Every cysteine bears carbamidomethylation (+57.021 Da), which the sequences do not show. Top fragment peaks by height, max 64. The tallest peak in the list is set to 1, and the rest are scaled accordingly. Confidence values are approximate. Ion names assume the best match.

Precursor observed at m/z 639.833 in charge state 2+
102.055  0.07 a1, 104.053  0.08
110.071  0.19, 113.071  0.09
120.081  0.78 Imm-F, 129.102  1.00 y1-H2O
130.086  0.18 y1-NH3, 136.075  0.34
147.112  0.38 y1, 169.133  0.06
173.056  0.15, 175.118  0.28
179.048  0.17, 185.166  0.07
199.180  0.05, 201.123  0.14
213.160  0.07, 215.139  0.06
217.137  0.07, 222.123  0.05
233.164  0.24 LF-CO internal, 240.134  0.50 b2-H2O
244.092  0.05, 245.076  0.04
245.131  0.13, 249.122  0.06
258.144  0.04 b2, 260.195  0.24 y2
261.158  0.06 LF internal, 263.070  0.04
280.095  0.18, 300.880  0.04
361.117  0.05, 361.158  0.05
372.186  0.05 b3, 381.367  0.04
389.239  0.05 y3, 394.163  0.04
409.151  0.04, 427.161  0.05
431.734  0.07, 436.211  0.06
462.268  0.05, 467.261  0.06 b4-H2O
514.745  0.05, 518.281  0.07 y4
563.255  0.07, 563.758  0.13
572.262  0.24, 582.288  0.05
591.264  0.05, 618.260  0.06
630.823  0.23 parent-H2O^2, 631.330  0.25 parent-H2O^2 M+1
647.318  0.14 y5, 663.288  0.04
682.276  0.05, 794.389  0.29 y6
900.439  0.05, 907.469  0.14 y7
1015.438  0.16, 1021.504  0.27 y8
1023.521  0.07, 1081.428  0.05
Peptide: EKNLFEEELK
Confidence: 0.99
PTMs: none
Backbone bonds with an ion: 8 of 9
Protein match: Hyaluronan mediated motility receptor (HMMR, O75330)
Order not shown by the fragments: E1-K2

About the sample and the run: The sample originates from Homo sapiens. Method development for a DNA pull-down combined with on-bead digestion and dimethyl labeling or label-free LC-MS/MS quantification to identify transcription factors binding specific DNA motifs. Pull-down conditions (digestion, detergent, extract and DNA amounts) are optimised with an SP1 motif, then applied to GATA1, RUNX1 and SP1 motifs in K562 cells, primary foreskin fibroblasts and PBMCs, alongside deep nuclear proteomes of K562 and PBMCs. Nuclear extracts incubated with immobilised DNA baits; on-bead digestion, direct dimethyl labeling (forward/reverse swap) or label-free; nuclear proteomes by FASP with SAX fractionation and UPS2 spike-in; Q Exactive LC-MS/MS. Sample details: strain: K562; treatment: none (nuclear proteome); extract: nuclear extract, FASP digest; method: label-free, SAX fractionation; fraction: SAX pH 4. Cleavage enzyme: trypsin. Ions fragmented via HCD.